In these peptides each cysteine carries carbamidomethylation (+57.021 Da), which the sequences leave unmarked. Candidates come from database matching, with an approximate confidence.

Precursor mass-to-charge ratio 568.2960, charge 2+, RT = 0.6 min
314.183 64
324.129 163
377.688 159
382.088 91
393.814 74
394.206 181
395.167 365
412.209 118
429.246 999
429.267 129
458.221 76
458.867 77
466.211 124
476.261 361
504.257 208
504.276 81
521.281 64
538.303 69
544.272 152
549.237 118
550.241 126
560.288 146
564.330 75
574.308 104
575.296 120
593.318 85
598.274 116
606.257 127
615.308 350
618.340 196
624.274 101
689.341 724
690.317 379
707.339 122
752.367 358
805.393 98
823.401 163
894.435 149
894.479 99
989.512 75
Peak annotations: 429.246: y4, 544.272: y5 +D, 615.308: y6 +A, 752.367: y7 +H, 823.401: y8 +A, 412.209: y8 2+, 894.435: y9 +A, 504.276: y10 2+ +L, 521.281: b5, 707.339: b7 +AD, 314.183: y3-H2O, 598.274: y6-NH3, 805.393: y8-H2O, 989.512: y10-H2O, 504.257: b5-NH3, 574.308: b6-H2O, 575.296: b6-NH3, 689.341: b7-H2O, 690.317: b7-NH3, 458.221: b9-NH3 2+, 324.129: int(HAD), 395.167: int(AHAD)
Sequence: QLAAHADPQGK
Certainty: 0.99
PTMs: none
Chemical formula: C48H78N16O16
Calculated monoisotopic mass: 1134.5782 Da
Intensity explained: 68%
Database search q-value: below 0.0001
From protein: Thyroxine-binding globulin (LOC116057271, A0A8D0DH66)
Location: 75-85

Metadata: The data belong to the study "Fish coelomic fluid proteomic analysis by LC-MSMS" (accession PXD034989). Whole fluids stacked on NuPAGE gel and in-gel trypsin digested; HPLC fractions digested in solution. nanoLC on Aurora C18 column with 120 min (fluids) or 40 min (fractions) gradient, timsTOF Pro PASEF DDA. Proteolysis was carried out with trypsin. Instrument of acquisition: timsTOF Pro.